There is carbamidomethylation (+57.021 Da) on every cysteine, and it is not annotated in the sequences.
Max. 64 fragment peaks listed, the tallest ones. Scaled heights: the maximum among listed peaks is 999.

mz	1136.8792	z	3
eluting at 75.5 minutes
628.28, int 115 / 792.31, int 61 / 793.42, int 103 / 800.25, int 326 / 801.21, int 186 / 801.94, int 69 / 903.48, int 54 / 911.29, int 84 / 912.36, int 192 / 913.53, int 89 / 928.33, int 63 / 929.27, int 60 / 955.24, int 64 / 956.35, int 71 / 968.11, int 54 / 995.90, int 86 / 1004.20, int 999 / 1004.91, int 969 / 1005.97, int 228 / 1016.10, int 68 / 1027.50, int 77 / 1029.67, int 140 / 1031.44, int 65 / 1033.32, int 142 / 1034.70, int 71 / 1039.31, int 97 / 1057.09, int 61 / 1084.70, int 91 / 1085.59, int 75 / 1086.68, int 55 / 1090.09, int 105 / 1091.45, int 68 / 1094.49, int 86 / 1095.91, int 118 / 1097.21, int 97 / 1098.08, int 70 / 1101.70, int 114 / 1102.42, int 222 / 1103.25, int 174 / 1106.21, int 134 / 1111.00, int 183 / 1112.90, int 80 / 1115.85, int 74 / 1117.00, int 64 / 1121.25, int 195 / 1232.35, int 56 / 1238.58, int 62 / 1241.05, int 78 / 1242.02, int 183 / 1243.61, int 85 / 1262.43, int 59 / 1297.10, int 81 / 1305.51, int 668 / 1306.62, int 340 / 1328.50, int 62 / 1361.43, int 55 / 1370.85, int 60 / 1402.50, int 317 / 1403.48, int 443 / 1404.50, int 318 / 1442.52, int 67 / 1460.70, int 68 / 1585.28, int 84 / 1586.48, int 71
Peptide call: LGEHACPFTFEIPPNLPCSVTLQPGPEDTGK
Confidence: 90%
PTMs: only the fixed ones | Mass error: -0.2 ppm | Matched intensity: 34% | Measured neutral mass: 3407.616 Da | Stretches of unproven order: L1-I12, P13-L16, P17-C18, V20-L22, P24-K31
Peak assignments:
628.28, int 115 y6-H2O+ / 792.31, int 61 unknown / 793.42, int 103 y15++ / 800.25, int 326 y8+ / 801.21, int 186 y8+ isotope / 801.94, int 69 unknown / 903.48, int 54 b16-H2O++ / 911.29, int 84 y9-NH3+ / 912.36, int 192 b8+ or b16++ / 913.53, int 89 unknown / 928.33, int 63 y9+ / 929.27, int 60 unknown / 955.24, int 64 unknown / 956.35, int 71 unknown / 968.11, int 54 unknown / 995.90, int 86 unknown / 1004.20, int 999 y19++ / 1004.91, int 969 unknown / 1005.97, int 228 unknown / 1016.10, int 68 unknown / 1027.50, int 77 unknown / 1029.67, int 140 unknown / 1031.44, int 65 unknown / 1033.32, int 142 unknown / 1034.70, int 71 unknown / 1039.31, int 97 unknown / 1057.09, int 61 unknown / 1084.70, int 91 b19++ / 1085.59, int 75 unknown / 1086.68, int 55 unknown / 1090.09, int 105 unknown / 1091.45, int 68 unknown / 1094.49, int 86 unknown / 1095.91, int 118 unknown / 1097.21, int 97 unknown / 1098.08, int 70 unknown / 1101.70, int 114 unknown / 1102.42, int 222 unknown / 1103.25, int 174 unknown / 1106.21, int 134 unknown / 1111.00, int 183 unknown / 1112.90, int 80 unknown / 1115.85, int 74 unknown / 1117.00, int 64 unknown / 1121.25, int 195 unknown / 1232.35, int 56 unknown / 1238.58, int 62 unknown / 1241.05, int 78 b22++ / 1242.02, int 183 unknown / 1243.61, int 85 unknown / 1262.43, int 59 unknown / 1297.10, int 81 unknown / 1305.51, int 668 b23++ / 1306.62, int 340 unknown / 1328.50, int 62 y13+ / 1361.43, int 55 unknown / 1370.85, int 60 unknown / 1402.50, int 317 b12+ / 1403.48, int 443 unknown / 1404.50, int 318 unknown / 1442.52, int 67 unknown / 1460.70, int 68 unknown / 1585.28, int 84 unknown / 1586.48, int 71 unknown

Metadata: The digestion used trypsin. Fragmentation was done with CID. Fragment masses are of low resolution, good to about 0.5 m/z.